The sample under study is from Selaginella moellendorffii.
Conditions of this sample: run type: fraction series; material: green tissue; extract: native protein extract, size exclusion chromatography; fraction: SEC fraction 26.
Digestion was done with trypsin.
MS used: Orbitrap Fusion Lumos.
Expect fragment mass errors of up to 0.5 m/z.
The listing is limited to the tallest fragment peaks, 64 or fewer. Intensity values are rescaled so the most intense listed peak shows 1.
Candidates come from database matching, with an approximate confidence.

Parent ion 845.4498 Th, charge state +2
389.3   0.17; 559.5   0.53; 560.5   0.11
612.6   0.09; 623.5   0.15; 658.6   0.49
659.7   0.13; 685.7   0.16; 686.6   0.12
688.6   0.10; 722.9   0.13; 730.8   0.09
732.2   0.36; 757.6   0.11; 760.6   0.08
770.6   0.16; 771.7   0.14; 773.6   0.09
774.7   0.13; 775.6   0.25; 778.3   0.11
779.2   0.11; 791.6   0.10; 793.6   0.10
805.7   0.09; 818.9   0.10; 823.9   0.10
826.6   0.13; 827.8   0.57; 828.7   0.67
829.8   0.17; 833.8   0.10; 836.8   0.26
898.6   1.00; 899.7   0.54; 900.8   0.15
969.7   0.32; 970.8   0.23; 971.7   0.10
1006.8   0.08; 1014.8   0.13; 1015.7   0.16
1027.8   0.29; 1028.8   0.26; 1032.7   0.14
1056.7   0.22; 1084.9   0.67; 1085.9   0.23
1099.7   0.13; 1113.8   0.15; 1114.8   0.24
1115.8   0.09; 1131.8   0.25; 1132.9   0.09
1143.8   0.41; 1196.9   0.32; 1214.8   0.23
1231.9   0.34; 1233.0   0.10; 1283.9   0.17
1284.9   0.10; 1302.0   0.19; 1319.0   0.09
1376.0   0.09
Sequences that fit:
1) LNSGSFGGAAGIVGLGQGK (0.99)
Formula: C73H120N22O24; Monoisotopic mass: 1688.8846 Da; Intensity explained: 56%; Cleavages seen: 12 of 18; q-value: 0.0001; Protein's organism: Selaginella moellendorffii; Neutral mass: 1688.885 Da; Order not fixed by the main ion series: L1-N2, G11-I12, G14-L15, G16-K19
Interpreted peaks:
389.3,y4
559.5,y6
560.5,y6 M+1
658.6,y7
659.7,y7 M+1
688.6,y16++
732.2,y17++
773.6,b9-H2O
791.6,b9
828.7,y9
829.8,y9 M+1
836.8,p-H2O++
899.7,y10
900.8,y10 M+1
970.8,y11
971.7,y11 M+1
1014.8,b12-H2O
1015.7,b12-NH3
1027.8,y12
1032.7,b12
1084.9,y13
1085.9,y13 M+1
1113.8,b13-H2O
1114.8,b13-NH3
1115.8,b13-NH3 M+1
1131.8,b13
1132.9,b13 M+1
1231.9,y14
1233.0,y14 M+1
1283.9,b15-H2O
1302.0,b15
1319.0,y15
1376.0,y16